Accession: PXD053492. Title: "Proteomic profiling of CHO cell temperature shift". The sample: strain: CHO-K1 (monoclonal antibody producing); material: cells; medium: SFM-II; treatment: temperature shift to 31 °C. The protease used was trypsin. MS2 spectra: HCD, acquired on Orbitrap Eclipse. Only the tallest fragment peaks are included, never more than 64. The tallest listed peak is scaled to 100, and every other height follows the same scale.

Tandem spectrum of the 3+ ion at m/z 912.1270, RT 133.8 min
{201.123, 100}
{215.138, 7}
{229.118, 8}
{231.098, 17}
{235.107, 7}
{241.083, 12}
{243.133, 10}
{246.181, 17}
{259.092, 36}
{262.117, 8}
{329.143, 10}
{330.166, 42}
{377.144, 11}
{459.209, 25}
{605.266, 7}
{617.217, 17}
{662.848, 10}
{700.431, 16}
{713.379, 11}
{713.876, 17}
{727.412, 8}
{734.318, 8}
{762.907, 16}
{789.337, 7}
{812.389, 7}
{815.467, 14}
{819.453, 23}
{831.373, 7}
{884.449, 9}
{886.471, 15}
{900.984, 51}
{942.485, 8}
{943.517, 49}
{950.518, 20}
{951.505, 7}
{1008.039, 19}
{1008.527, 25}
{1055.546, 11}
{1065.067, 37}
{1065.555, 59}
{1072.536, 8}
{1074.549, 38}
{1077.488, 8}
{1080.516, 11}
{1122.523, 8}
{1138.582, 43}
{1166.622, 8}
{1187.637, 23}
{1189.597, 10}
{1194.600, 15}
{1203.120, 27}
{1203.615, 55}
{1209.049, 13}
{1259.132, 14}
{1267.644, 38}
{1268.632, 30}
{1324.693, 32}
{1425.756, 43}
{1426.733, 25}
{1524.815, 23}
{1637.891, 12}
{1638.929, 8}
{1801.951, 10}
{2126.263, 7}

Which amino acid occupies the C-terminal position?
K, lysine.

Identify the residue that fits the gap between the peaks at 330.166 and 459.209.
Peak-to-peak difference 129.043; matches glutamate (E), residue mass 129.043.

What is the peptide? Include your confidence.
1. SLEEFNDVYLVTHLMGADLNNIVK (confidence 99%)

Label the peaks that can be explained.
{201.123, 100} b(2)
{215.138, 7} int. LE-CO
{229.118, 8} int. DL
{231.098, 17} int. EE-CO
{235.107, 7} unknown
{241.083, 12} int. EE-H2O
{243.133, 10} int. LE
{246.181, 17} y(2)
{259.092, 36} int. EE
{262.117, 8} int. FN
{329.143, 10} int. NDV
{330.166, 42} b(3)
{377.144, 11} int. FND
{459.209, 25} b(4)
{605.266, 7} unknown
{617.217, 17} unknown
{662.848, 10} y(12)²⁺
{700.431, 16} y(6)
{713.379, 11} y(13)²⁺
{713.876, 17} y(13)²⁺ M+1
{727.412, 8} unknown
{734.318, 8} unknown
{762.907, 16} y(14)²⁺
{789.337, 7} unknown
{812.389, 7} unknown
{815.467, 14} y(7)
{819.453, 23} y(15)²⁺
{831.373, 7} unknown
{884.449, 9} unknown
{886.471, 15} unknown
{900.984, 51} y(16)²⁺
{942.485, 8} unknown
{943.517, 49} y(9)
{950.518, 20} y(17)²⁺
{951.505, 7} unknown
{1008.039, 19} y(18)²⁺
{1008.527, 25} unknown
{1055.546, 11} unknown
{1065.067, 37} y(19)²⁺
{1065.555, 59} unknown
{1072.536, 8} unknown
{1074.549, 38} y(10)
{1077.488, 8} unknown
{1080.516, 11} unknown
{1122.523, 8} b(20)-H2O²⁺
{1138.582, 43} y(20)²⁺
{1166.622, 8} unknown
{1187.637, 23} y(11)
{1189.597, 10} unknown
{1194.600, 15} y(21)-NH3²⁺
{1203.120, 27} y(21)²⁺
{1203.615, 55} y(21)²⁺ M+1
{1209.049, 13} unknown
{1259.132, 14} y(22)-NH3²⁺
{1267.644, 38} y(22)²⁺
{1268.632, 30} unknown
{1324.693, 32} y(12)
{1425.756, 43} y(13)
{1426.733, 25} unknown
{1524.815, 23} y(14)
{1637.891, 12} y(15)
{1638.929, 8} unknown
{1801.951, 10} unknown
{2126.263, 7} unknown